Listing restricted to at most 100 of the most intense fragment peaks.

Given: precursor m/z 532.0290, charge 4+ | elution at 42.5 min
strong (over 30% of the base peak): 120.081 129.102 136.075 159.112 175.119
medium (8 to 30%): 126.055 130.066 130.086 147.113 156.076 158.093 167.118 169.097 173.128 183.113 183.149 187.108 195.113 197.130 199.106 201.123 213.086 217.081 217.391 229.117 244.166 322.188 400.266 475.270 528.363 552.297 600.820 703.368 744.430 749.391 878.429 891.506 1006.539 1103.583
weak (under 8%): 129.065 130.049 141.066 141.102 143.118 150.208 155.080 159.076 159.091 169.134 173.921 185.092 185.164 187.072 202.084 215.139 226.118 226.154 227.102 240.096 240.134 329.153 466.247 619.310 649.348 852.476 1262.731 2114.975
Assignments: [(175.119, "y1"), (120.081, "imm F"), (1103.583, "y9"), (201.123, "b2"), (600.820, "y10^2"), (1006.539, "y8"), (528.363, "y4"), (158.093, "y1-NH3"), (744.430, "y6"), (183.113, "b2-H2O"), (552.297, "y9^2"), (173.128, "a2"), (400.266, "y3"), (891.506, "y7"), (649.348, "y11^2")]
Candidate sequences:
  ISNDTSPIPPPDFSEKPKR (confidence 99%)
Molecular formula: C94H149N25O31 | Calculated monoisotopic mass: 2124.0851 Da | Error: +0.8 ppm | Matched intensity: 29% | Bond coverage: 10 of 18 | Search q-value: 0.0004 | Residues the ladder does not order: I1-S2, N3-I8, S14-E15, P17-K18

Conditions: Proteolytic enzyme: trypsin. Spectrometer: Q Exactive HF.